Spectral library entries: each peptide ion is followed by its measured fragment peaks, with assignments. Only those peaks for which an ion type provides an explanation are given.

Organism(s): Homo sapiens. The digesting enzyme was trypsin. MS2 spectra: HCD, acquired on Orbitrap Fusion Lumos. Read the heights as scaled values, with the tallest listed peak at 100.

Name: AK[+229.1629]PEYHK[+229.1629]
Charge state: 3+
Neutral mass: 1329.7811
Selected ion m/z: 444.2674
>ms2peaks
- 110.071 (27) "immonium H"
- 136.076 (20) "immonium Y"
- 199.108 (21) "int PE-CO"
- 227.103 (25) "int PE"
- 230.170 (83) "tag ion"
- 257.171 (56) "y2++"
- 273.134 (4) "int YH-CO"
- 301.130 (8) "int YH"
- 338.703 (16) "y3++"
- 359.250 (4) "y1-NH3"
- 376.276 (86) "y1"
- 390.166 (5) "int PEY"
- 394.219 (8) "y4-H2O++"
- 401.308 (7) "a2"
- 403.225 (3) "y4++"
- 412.277 (7) "b2-NH3"
- 429.303 (100) "b2"
- 451.751 (14) "y5++"
- 455.319 (4) "int K[+229.1629]P"
- 513.335 (59) "y2"
- 627.403 (8) "a4"
- 655.397 (21) "b4"
- 676.398 (24) "y3"
- 790.467 (6) "a5"
- 805.440 (9) "y4"
- 818.461 (4) "b5"
- 902.490 (6) "y5"
//
Estimated probability: 98%